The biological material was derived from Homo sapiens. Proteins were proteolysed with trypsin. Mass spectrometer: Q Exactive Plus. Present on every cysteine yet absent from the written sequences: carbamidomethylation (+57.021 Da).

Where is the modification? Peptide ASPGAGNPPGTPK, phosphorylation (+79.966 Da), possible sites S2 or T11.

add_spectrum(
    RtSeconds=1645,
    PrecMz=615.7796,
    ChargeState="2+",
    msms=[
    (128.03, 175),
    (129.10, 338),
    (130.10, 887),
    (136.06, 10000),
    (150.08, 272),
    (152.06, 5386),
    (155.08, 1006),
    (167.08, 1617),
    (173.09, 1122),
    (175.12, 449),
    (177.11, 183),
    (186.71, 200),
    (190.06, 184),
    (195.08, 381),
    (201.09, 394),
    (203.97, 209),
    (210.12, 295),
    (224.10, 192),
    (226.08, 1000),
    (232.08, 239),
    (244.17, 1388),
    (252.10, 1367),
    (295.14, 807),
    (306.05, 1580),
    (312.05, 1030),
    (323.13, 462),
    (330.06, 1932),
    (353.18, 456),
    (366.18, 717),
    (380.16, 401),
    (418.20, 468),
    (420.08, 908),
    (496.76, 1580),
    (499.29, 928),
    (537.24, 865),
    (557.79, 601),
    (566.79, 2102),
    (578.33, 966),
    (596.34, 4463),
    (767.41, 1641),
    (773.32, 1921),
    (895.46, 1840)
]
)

Agreement with y6 at 596.34, y8 at 767.41 and y10 at 895.46 is found for S2 but not for T11. The site turns out to be S2: AS[Phospho]PGAGNPPGTPK.

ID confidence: firm, 99%
What each peak is:
y2: 244.17
y5: 499.29
y6: 596.34
y8: 767.41
y10: 895.46
y11²⁺: 496.76
y1-H2O: 129.10
y6-H2O: 578.33
b4-H3PO4: 295.14
b5-H3PO4: 366.18
b7-H3PO4: 537.24
precursor-H3PO4²⁺: 566.79
internal-PPGT: 353.18